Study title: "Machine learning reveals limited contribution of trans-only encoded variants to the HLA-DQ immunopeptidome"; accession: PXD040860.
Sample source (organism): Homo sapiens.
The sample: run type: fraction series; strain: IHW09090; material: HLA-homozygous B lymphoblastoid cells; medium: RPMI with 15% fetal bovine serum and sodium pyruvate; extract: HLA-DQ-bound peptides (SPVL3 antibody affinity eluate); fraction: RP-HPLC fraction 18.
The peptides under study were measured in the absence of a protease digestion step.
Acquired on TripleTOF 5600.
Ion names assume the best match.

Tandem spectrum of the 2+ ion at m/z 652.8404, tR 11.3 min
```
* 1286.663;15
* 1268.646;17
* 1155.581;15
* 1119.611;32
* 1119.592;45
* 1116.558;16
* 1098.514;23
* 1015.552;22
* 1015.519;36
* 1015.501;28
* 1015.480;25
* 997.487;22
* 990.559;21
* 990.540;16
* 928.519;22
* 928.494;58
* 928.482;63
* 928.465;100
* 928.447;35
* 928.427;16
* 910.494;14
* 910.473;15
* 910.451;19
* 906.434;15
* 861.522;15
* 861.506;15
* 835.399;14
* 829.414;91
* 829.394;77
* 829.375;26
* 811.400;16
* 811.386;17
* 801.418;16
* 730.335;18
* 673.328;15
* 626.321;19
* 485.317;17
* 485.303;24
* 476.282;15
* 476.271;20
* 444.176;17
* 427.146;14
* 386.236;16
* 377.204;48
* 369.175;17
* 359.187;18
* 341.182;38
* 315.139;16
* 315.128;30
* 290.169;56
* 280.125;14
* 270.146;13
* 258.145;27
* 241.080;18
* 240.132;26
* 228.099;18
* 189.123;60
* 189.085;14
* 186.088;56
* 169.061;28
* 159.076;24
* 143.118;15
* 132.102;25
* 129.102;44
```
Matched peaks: 132.102: y1 | 189.123: y2 | 290.169: y3 | 377.204: y4 | 476.271: y5 | 673.328: b6 | 730.335: b7 | 829.414: b8 | 928.465: b9 | 1015.501: b10 | 1116.558: b11 | 359.187: y4-H2O | 811.400: b8-H2O | 910.473: b9-H2O | 997.487: b10-H2O | 1155.581: b12-H2O
Candidate sequences:
1) SQEEKAGVVSTGL - 0.98
Modifications: none | Calculated monoisotopic mass: 1303.6620 Da | Mass error: +3.3 ppm | Intensity explained: 32% | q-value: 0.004 | Source protein: HLA class II histocompatibility antigen, DR beta 5 chain (HLA-DRB5, Q30154) | Observed mass: 1303.666 Da